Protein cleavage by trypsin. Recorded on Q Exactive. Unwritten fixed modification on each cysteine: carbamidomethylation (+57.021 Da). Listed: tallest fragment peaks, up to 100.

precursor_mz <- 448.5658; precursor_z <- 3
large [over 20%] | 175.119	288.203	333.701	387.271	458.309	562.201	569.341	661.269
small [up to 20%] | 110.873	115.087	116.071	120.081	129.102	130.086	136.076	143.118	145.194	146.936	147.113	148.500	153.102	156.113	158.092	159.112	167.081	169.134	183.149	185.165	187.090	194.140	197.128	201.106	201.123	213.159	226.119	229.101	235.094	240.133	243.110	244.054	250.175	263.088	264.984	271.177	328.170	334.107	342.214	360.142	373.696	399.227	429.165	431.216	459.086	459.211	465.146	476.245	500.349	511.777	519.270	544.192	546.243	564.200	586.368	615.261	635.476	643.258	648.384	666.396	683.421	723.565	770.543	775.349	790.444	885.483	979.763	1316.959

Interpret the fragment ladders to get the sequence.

Neutral mass 1342.676 Da (precursor m/z 448.5658, 3+).

For the y series, read from the C-terminus and start from water plus a proton (19.018):
y1 175.119: +156.101 = R
y2 288.203: +113.084 = L/I
y3 387.271: +99.068 = V
y4 458.309: +71.038 = A
y5 586.368: +128.059 = Q
y6 683.421: +97.053 = P
y8 885.483: +202.062 = a gap consistent with A + M, or D + S
MH+ minus the last y ion: 458.20 = an open gap

b ladder, read from the N-terminal end, beginning with a proton (1.007):
b2 197.128: +196.121 = a gap consistent with P + V
b3 328.170: +131.042 = M
b4 459.211: +131.041 = M
b5 546.243: +87.032 = S
b6 661.269: +115.026 = D

Together the steps give (196.121 Da)MMSDPQAVLR, with each open stretch written as its mass. Each L may be isoleucine.

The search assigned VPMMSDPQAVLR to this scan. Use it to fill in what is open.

196.121 = VP (calculated 196.121)
Peptide mass: 1342.674 Da (calculated).

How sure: 99%
Assignments: 175.119 [y1+] | 288.203 [y2+] | 387.271 [y3+] | 194.140 [y3++] | 458.309 [y4+] | 586.368 [y5+] | 683.421 [y6+] | 342.214 [y6++] | 885.483 [y8+] | 197.128 [b2+] | 328.170 [b3+] | 459.211 [b4+] | 546.243 [b5+] | 661.269 [b6+] | 158.092 [y1-NH3+] | 271.177 [y2-NH3+] | 569.341 [y5-NH3+] | 666.396 [y6-NH3+] | 333.701 [y6-NH3++] | 643.258 [b6-H2O+] | 169.134 [a2+] | 431.216 [a4+] | 185.165 [VL-CO internal] | 201.106 [PM-CO internal] | 213.159 [VL internal] | 226.119 [PQ internal] | 229.101 [PM internal] | 235.094 [MM-CO internal] | 263.088 [MM internal] | 334.107 [MSD internal] | 360.142 [PMM internal] | 465.146 [MMSD internal] | 562.201 [PMMSD internal]